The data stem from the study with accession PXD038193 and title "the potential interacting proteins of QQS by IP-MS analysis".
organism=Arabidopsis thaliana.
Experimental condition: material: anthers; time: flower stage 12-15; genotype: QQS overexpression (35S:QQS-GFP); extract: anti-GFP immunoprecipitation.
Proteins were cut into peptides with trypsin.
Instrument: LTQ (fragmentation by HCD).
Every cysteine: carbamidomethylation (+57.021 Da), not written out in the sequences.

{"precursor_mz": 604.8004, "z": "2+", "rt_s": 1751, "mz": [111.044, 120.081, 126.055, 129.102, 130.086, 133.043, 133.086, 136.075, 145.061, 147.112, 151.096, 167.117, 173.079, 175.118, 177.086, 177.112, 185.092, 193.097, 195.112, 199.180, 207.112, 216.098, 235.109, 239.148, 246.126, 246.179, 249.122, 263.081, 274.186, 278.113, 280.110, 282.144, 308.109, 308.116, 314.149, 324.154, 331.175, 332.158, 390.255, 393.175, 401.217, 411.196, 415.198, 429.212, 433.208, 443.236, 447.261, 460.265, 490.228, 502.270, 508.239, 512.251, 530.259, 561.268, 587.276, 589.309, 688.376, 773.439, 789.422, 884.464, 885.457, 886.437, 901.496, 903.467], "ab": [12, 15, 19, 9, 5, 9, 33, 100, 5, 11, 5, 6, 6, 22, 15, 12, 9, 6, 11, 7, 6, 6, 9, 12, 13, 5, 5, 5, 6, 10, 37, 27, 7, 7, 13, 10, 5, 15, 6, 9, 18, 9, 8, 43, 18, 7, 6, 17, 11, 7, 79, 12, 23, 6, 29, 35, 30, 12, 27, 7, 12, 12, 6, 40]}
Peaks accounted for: {"147.112": "y1 +K", "246.179": "y2 +V", "773.439": "y7", "901.496": "y8 +Q", "308.109": "b2 +CF", "129.102": "y1-H2O", "130.086": "y1-NH3", "884.464": "y8-NH3", "133.043": "a1", "280.110": "a2", "120.081": "imm. F"}
Proposed sequence: CFQGELEVVK (0.60)
Precursor neutral mass: 1207.586 Da